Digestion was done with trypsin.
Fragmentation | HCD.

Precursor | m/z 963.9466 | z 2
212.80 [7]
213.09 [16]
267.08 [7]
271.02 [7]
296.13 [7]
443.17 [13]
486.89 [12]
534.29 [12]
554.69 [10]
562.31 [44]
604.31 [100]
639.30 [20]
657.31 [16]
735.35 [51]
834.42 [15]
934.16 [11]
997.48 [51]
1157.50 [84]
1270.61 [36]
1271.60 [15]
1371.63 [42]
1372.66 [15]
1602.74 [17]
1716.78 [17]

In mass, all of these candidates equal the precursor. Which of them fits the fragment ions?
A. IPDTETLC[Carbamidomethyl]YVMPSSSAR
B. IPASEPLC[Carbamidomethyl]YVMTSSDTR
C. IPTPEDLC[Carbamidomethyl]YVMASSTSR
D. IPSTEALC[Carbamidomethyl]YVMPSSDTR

A.

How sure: 0.99
Explained peaks: 604.31 -> y6+, 735.35 -> y7+ +M, 834.42 -> y8+ +V, 997.48 -> y9+ +Y, 1157.50 -> y10+ +C[Carbamidomethyl], 1270.61 -> y11+ +L, 1371.63 -> y12+ +T, 1716.78 -> y15+ +DTE, 657.31 -> b6+, 639.30 -> b6-H2O+, 213.09 -> internal-PD, 443.17 -> internal-PDTE